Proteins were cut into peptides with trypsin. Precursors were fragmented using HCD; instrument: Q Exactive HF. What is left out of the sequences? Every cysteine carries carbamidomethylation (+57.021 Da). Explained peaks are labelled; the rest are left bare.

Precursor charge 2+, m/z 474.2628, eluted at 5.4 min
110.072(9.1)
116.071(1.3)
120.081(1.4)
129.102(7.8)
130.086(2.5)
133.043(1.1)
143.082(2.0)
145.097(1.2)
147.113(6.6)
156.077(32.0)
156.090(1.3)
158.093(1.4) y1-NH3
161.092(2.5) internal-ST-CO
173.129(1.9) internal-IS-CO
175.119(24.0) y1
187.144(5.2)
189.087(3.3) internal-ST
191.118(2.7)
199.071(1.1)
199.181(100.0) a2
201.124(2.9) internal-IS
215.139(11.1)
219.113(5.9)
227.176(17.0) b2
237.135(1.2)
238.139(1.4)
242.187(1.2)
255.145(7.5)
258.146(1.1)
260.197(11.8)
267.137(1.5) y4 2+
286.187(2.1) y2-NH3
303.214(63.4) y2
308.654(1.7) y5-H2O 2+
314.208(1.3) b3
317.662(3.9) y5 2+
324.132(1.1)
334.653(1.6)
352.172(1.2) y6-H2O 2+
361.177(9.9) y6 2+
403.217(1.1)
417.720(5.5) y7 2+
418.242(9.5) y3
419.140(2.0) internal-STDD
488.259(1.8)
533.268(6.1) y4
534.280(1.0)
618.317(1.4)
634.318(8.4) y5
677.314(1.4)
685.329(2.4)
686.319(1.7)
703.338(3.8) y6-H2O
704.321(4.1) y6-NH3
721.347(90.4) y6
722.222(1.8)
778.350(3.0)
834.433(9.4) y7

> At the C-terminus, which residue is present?
Arginine, R.

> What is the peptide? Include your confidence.
1. LISTDDKR (secure)

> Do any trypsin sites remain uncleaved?
Number missed: 1, directly after K7.

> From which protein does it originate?
Dynein-1-alpha heavy chain, flagellar inner arm I1 complex (DHC1, Q9SMH3), residues 2831 to 2838 (not unique: other genes encoding it, 1).

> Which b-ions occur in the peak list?
b2 and b3.

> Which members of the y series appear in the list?
y1, y2, y3, y4, y5, y6 and y7.